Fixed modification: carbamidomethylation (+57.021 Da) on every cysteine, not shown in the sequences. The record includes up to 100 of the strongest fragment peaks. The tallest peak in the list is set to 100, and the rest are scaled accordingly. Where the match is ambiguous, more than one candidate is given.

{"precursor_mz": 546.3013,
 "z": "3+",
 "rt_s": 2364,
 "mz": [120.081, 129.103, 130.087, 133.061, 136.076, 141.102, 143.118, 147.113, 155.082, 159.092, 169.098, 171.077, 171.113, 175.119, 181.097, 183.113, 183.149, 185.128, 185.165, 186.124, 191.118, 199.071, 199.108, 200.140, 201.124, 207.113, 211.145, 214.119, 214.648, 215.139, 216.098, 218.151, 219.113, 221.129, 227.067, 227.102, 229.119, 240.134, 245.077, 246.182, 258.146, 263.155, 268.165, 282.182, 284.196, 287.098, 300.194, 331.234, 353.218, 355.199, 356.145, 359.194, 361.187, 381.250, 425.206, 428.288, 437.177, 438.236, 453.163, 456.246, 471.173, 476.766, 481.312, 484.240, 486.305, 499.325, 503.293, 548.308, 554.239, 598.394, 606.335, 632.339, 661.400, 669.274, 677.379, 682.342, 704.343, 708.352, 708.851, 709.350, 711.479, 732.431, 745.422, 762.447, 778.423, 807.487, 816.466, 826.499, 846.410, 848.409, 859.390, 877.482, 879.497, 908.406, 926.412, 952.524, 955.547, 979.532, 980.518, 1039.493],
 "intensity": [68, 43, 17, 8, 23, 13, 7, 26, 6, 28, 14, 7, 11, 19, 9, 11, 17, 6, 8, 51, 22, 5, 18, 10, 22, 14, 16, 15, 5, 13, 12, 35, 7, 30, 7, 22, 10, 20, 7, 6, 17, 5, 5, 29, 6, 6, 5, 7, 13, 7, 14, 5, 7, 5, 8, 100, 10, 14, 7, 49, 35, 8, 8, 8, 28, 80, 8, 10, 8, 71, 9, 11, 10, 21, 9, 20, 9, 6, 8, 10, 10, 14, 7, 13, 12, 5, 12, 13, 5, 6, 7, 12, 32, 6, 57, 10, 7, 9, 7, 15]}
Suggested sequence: KEPTPEEDLVAPLAK
How sure: 99%
Mods: none | Elemental formula: C73H121N17O25 | Bonds covered: 12 of 14 | Neutral mass: 1635.882 Da | Order taken from the database: K1-E2, P5-E6
Peak identities:
- y1-H2O, 129.103
- y1-NH3, 130.087
- y1, 147.113
- b3-H2O++, 169.098
- y2-H2O, 200.140
- y2-NH3, 201.124
- y4++, 214.648
- y2, 218.151
- b2-H2O, 240.134
- b2, 258.146
- int. VAP, 268.165
- int. APL, 282.182
- int. LVA, 284.196
- y3, 331.234
- int. APLA, 353.218
- b3, 355.199
- int. PEE, 356.145
- int. LVAP, 381.250
- int. EPTP, 425.206
- y4, 428.288
- b4-H2O, 438.236
- b4, 456.246
- int. PEED, 471.173
- y5, 499.325
- y6, 598.394
- int. PTPEED, 669.274
- b6, 682.342
- y7, 711.479
- y8, 826.499
- b8-H2O, 908.406
- b8, 926.412
- y9, 955.547
- b9, 1039.493

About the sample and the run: Proteins were proteolysed with trypsin. MS2 fragmentation method: HCD.